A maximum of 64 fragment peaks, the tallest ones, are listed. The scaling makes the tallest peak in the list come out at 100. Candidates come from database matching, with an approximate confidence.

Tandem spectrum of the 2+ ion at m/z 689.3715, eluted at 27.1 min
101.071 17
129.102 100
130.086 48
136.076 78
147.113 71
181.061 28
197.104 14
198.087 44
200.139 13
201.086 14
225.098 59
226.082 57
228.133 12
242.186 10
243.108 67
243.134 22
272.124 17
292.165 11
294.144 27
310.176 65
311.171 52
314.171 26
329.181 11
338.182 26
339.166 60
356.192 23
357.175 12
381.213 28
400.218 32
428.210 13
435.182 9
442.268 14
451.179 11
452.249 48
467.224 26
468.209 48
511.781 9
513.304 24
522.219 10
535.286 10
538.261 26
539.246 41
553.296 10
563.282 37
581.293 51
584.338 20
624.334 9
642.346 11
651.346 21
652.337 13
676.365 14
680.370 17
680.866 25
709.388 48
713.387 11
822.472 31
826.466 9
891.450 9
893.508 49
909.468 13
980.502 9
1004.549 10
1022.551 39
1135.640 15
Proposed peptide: QNLEALKEAAYK
Confidence: 99%
Competing matches: nothing close
Modified residues: none
Explained intensity: 84%
Cleavages seen: 10 of 11
Observed mass: 1376.728 Da
Stretches of unproven order: Q1-N2
Ions assigned:
101.071 17 a1
129.102 100 y1-H2O
130.086 48 y1-NH3
136.076 78 immonium Y
147.113 71 y1
181.061 28 ?
197.104 14 ?
198.087 44 ?
200.139 13 NL-CO internal
201.086 14 EA internal
225.098 59 b2-H2O
226.082 57 b2-NH3
228.133 12 NL internal
242.186 10 LK internal
243.108 67 b2
243.134 22 LE internal
272.124 17 EAA internal
292.165 11 y2-H2O
294.144 27 ?
310.176 65 y2
311.171 52 KEA-H2O internal
314.171 26 LEA internal
329.181 11 KEA internal
338.182 26 b3-H2O
339.166 60 b3-NH3
356.192 23 b3
357.175 12 NLE internal
381.213 28 y3
400.218 32 KEAA internal
428.210 13 NLEA internal
435.182 9 ?
442.268 14 EALK internal
451.179 11 ?
452.249 48 y4
467.224 26 b4-H2O
468.209 48 b4-NH3
511.781 9 y9^2+
513.304 24 ?
522.219 10 ?
535.286 10 ?
538.261 26 b5-H2O
539.246 41 b5-NH3
553.296 10 ?
563.282 37 y5-H2O
581.293 51 y5
584.338 20 ?
624.334 9 ?
642.346 11 ?
651.346 21 b6-H2O
652.337 13 ?
676.365 14 ?
680.370 17 prec-H2O^2+
680.866 25 prec-H2O^2+ 13C
709.388 48 y6
713.387 11 ?
822.472 31 y7
826.466 9 ?
891.450 9 ?
893.508 49 y8
909.468 13 b8-NH3
980.502 9 b9-NH3
1004.549 10 y9-H2O
1022.551 39 y9
1135.640 15 y10

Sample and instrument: Experimental condition: run type: standard. The fragmentation method was HCD. No biological sample was used; the peptides were synthesised.